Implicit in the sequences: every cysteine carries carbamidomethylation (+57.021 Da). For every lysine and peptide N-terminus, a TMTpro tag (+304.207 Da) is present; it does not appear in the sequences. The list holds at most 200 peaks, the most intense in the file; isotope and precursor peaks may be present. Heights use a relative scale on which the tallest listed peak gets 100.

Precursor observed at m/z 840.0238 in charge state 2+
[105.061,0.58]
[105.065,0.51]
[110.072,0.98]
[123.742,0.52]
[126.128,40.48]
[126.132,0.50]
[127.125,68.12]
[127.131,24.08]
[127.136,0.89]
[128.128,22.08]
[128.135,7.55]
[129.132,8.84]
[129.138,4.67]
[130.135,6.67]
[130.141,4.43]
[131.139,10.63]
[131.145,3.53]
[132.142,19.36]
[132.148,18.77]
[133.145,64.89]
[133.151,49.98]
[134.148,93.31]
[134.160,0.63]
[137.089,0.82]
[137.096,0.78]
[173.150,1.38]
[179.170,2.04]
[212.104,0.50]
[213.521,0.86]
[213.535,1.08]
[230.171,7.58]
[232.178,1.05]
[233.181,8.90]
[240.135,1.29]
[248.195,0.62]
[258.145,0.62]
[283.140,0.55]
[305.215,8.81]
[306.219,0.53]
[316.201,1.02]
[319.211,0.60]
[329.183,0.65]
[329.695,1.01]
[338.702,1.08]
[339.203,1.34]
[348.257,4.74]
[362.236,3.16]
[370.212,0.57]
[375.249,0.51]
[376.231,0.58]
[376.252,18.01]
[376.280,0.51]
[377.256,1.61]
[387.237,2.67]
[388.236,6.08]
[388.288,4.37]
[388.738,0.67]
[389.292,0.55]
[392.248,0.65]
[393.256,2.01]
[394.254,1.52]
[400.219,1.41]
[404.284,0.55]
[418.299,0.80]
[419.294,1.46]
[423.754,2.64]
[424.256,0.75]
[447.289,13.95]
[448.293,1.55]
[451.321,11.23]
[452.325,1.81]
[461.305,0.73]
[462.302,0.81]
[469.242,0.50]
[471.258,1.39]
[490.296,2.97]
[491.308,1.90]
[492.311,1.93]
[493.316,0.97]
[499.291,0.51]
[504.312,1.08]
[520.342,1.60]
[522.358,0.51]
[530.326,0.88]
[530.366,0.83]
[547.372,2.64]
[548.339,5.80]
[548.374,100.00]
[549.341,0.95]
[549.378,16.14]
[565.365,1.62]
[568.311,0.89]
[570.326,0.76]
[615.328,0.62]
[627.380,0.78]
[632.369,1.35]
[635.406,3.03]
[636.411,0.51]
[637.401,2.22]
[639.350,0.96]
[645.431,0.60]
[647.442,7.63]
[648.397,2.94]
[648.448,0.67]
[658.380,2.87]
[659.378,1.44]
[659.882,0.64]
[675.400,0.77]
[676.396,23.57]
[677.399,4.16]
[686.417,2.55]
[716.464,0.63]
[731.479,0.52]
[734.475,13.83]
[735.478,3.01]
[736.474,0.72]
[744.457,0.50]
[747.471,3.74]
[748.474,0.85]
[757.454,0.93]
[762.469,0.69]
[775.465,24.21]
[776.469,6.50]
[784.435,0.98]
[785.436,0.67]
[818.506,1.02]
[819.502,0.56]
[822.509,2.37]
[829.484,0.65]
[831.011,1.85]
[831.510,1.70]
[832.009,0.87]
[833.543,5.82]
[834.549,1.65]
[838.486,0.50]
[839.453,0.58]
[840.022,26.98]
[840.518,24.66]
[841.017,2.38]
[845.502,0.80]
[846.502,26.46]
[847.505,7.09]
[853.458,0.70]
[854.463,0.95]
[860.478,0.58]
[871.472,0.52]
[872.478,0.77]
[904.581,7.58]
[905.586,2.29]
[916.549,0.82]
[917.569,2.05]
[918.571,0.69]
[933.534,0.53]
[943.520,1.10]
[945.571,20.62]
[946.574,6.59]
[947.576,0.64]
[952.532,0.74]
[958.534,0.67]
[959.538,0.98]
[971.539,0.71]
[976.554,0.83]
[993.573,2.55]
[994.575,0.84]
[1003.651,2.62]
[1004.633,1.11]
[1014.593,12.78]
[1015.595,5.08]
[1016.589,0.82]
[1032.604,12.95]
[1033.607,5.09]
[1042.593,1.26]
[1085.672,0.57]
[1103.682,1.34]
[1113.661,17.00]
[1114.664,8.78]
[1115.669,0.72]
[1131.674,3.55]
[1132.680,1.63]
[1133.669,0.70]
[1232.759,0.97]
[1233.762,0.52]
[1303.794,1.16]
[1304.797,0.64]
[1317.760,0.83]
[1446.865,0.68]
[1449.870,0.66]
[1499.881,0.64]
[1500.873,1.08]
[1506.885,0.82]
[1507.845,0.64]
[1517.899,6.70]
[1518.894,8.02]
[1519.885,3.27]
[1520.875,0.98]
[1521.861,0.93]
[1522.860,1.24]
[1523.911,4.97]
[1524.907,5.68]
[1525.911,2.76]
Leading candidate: AATQVAVSVPK 99%
Formula: C63[13C]14H133N15[15N]4O21 | Calculated mass: 1678.0275 Da | Share of listed intensity explained: 85% | Bonds covered: 10 of 10 | From protein: Eukaryotic translation initiation factor 4 gamma 1 (EIF4G1, Q04637) | Residues: 503-513 | Taxon: Homo sapiens | Neutral mass: 1678.033 Da | Termini: one end was not made by the enzyme | Order taken from the database: none
Peak annotations:
451.32 y1
548.37 y2
647.44 y3
734.48 y4
833.54 y5
904.58 y6
1003.65 y7
1232.76 y9
1303.79 y10
376.25 b1
447.29 b2
548.34 b3
676.40 b4
775.47 b5
846.50 b6
945.57 b7
1032.60 b8
1131.67 b9
530.37 y2-H2O
716.46 y4-H2O
530.33 b3-H2O
658.38 b4-H2O
757.45 b5-H2O
829.48 b6-NH3
1014.59 b8-H2O
1113.66 b9-H2O
348.26 a1
419.29 a2
520.34 a3
648.40 a4
747.47 a5
818.51 a6
1103.68 a9
831.01 prec-H2O^2+
840.02 prec^2+
240.14 internal AVS-H2O
258.15 internal AVS
329.18 internal TQV
400.22 internal ATQV
305.22 cleaved tag
126.13 reporter
126.13 reporter
127.13 reporter
127.13 reporter
127.14 reporter
128.13 reporter
128.14 reporter
129.13 reporter
129.14 reporter
130.14 reporter
130.14 reporter
131.14 reporter
131.15 reporter
132.14 reporter
132.15 reporter
133.15 reporter
133.15 reporter
134.15 reporter
134.16 reporter
306.22 cleaved tag isotope
377.26 b1 isotope
448.29 b2 isotope
452.33 y1 isotope
549.34 b3 isotope
549.38 y2 isotope
648.45 y3 isotope
659.38 b4-H2O isotope
677.40 b4 isotope
735.48 y4 isotope
736.47 y4 2nd isotope
748.47 a5 isotope
776.47 b5 isotope
831.51 prec-H2O^2+ isotope
832.01 prec-H2O^2+ 2nd isotope
834.55 y5 isotope
840.52 prec^2+ isotope
841.02 prec^2+ 2nd isotope
847.51 b6 isotope
905.59 y6 isotope
946.57 b7 isotope
947.58 b7 2nd isotope
1015.60 b8-H2O isotope
1016.59 b8-H2O 2nd isotope
1033.61 b8 isotope
1114.66 b9-H2O isotope
1115.67 b9-H2O 2nd isotope
1132.68 b9 isotope
1233.76 y9 isotope
1304.80 y10 isotope

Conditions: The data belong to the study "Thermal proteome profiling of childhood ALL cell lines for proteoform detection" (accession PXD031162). The sample analysed here came from Homo sapiens. The sample: material: cells; health: childhood B cell precursor acute lymphoblastic leukemia; extract: soluble protein after heat treatment; fraction: 57. The digest was prepared with trypsin. Fragmentation: HCD; instrument: Q Exactive HF.